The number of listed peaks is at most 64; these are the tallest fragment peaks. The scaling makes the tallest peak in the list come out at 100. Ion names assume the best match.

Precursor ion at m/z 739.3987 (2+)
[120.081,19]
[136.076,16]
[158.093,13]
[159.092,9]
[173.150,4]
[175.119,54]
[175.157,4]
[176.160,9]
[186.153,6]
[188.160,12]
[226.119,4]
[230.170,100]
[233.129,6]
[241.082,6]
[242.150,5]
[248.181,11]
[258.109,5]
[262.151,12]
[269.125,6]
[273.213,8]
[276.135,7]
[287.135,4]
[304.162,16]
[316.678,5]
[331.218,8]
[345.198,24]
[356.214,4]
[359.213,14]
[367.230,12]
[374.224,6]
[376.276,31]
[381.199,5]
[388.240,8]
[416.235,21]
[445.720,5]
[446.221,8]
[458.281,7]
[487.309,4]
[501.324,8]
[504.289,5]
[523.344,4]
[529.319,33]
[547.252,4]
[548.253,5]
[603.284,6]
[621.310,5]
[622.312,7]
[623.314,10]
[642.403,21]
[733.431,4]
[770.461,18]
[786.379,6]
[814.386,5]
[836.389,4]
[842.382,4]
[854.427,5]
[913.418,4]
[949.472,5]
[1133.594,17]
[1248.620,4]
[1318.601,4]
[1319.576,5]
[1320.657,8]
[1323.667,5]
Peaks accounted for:
175.119 → y1
304.162 → y2
836.389 → y6
949.472 → y7
1133.594 → y9
345.198 → b1
416.235 → b2
529.319 → b3
642.403 → b4
770.461 → b5
158.093 → y1-17
287.135 → y2-17
388.240 → a2
501.324 → a3
120.081 → imm F
230.170 → intact tag
Leading candidate: [+229.1629]-DALIQFQEER
P(correct): 99%
Calculated mass: 1476.7775 Da
Precursor mass error: +3.6 ppm
Bonds covered: 7 of 9
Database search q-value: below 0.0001
From protein: [F-actin]-monooxygenase MICAL1 (Mical1, Q8VDP3)
Position in protein: 1032-1041
Protein's organism: Mus musculus
Order not shown by the fragments: F6-E8

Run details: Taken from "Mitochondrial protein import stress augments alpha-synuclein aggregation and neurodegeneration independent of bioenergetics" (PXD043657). The sample was prepared from Mus musculus. The protein sample was treated with trypsin for digestion. Note that the instrument was Orbitrap Fusion Lumos.